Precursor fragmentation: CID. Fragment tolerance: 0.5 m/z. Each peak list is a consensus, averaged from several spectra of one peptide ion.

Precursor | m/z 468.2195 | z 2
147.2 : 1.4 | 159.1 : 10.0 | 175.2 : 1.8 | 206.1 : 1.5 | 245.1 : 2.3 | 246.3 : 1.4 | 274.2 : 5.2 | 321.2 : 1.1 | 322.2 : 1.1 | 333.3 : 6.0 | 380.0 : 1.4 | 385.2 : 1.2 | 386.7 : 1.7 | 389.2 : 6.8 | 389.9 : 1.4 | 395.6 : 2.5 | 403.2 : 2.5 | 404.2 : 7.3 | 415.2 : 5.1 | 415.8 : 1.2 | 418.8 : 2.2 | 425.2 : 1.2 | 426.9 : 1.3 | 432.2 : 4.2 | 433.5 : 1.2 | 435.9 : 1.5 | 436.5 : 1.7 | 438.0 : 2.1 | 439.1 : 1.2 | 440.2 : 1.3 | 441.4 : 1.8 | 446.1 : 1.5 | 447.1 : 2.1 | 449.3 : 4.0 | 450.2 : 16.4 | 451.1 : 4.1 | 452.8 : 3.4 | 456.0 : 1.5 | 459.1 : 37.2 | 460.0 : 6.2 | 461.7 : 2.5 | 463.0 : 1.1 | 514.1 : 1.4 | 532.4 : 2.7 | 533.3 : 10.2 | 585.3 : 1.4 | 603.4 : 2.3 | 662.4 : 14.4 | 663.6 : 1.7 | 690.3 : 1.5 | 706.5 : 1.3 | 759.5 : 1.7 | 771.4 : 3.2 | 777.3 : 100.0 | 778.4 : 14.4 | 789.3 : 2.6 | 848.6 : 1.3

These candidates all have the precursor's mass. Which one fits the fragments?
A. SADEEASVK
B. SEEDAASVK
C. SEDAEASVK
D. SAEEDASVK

SADEEASVK, listed as A. b and y ion matches: 17 for A, 10 for B, 12 for C and 13 for D.

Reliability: 99%
Ion assignments:
159.1 b2
274.2 b3
333.3 y3
389.2 y7++
403.2 b4
404.2 y4
459.1 prec-H2O++
533.3 y5
603.4 b6
662.4 y6
663.6 y6 isotope
771.4 b8-H2O
777.3 y7
778.4 y7 isotope
789.3 b8